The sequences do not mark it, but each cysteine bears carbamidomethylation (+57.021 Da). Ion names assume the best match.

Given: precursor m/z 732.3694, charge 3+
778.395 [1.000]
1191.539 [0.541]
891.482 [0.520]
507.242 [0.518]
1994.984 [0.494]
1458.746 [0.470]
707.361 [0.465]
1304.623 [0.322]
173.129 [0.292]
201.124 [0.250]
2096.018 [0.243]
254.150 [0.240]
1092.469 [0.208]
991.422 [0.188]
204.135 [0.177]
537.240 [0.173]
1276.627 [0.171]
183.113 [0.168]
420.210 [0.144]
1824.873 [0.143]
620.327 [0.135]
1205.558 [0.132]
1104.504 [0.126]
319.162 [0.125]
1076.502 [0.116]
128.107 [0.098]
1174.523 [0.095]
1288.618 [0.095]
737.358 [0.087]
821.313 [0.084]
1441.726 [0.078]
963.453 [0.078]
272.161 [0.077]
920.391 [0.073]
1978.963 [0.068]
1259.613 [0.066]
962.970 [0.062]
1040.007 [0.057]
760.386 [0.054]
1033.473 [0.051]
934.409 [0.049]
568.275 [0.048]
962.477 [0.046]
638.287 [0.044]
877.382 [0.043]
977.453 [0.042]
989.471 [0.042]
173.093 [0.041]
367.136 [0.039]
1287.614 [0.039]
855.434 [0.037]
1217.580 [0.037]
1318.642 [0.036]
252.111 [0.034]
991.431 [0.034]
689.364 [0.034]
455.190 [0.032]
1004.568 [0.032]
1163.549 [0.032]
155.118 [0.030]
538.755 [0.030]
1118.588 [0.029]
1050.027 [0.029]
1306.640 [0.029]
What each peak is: 173.093 is int. TA; 173.129 is a2; 183.113 is b2-H2O; 201.124 is b2; 204.135 is y2; 252.111 is int. NH; 254.150 is b3-H2O; 272.161 is b3; 319.162 is y3; 367.136 is int. DNH; 420.210 is y4; 455.190 is int. PENN; 507.242 is y5; 568.275 is int. PENNL; 620.327 is y6; 707.361 is y7; 737.358 is b7; 760.386 is y8-H2O; 778.395 is y8; 855.434 is y16^2; 891.482 is y9; 962.477 is y18^2; 963.453 is b9; 1004.568 is y10; 1040.007 is y20-NH3^2; 1163.549 is a11; 1174.523 is b11-NH3; 1191.539 is b11; 1276.627 is a12; 1304.623 is b12; 1441.726 is y14-NH3; 1458.746 is y14; 1824.873 is y17; 1994.984 is y19; 2096.018 is y20
ID: VTAVDNHPENNLIASISTDGK (confidence 99%)
Modifications: none
Chemical formula: C92H151N27O35
Calculated monoisotopic mass: 2194.0866 Da
Matched intensity: 78%
Cleavages seen: 16 of 20
Precursor neutral mass: 2194.086 Da
Order not shown by the fragments: N6-H7, P8-E9, G20-K21

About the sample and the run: Species in the dataset: Spodoptera frugiperda and Trichoplusia ni. Recorded for this sample: strain: High Five; material: cells; extract: tryptic peptides, high pH reversed-phase prefractionated; method: MaxQuant Andromeda peak list, HCD FTMS. Protease: trypsin. The software merged each recognised isotope cluster into one peak at charge 1.